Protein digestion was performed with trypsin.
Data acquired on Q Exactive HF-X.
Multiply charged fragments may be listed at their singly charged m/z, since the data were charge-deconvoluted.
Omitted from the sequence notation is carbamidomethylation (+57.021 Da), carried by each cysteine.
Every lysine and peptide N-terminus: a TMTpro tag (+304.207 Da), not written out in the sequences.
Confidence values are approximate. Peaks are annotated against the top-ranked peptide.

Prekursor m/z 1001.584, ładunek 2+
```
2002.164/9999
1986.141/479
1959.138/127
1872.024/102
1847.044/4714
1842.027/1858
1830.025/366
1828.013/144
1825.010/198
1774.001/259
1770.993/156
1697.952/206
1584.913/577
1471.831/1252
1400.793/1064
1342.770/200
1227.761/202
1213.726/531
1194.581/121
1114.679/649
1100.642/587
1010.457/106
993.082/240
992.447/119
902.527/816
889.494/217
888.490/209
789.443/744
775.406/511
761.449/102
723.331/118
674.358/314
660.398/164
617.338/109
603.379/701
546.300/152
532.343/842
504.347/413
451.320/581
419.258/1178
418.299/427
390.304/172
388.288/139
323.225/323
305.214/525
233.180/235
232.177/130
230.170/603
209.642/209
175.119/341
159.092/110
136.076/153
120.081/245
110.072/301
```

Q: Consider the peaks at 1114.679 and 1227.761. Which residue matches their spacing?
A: Here the gap is 113.082, a match for leucine or isoleucine (L/I) with its residue mass of 113.084.

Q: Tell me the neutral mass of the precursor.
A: 2001.153 Da, obtained as 2 × (m/z − 1.00728).

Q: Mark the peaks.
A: 175.12 [y1 +R], 546.30 [y6], 617.34 [y7 +A], 674.36 [y8 +G], 775.41 [y9 +T], 888.49 [y10 +I], 1100.64 [y12 +VL], 1213.73 [y13 +I], 1342.77 [y14 +E], 419.26 [b1 +N], 532.34 [b2 +I], 603.38 [b3 +A], 660.40 [b4 +G], 789.44 [b5 +E], 902.53 [b6 +I], 1114.68 [b8 +VL], 1227.76 [b9 +I], 504.35 [a2], 761.45 [a5], 2002.16 [p], 305.21 [tag ion], 889.49 [y10 iso1]

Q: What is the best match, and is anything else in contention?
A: NIAGEIVLITGAGSGIGR
Reliability: confident

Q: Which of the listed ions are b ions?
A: b1, b2, b3, b4, b5, b6, b8 and b9.

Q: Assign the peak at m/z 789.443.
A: Peak m/z 789.443 -> b5: the first 5 residues (NIAGE), charge 1+.

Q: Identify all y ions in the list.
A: y1, y6, y7, y8, y9, y10, y12, y13 and y14.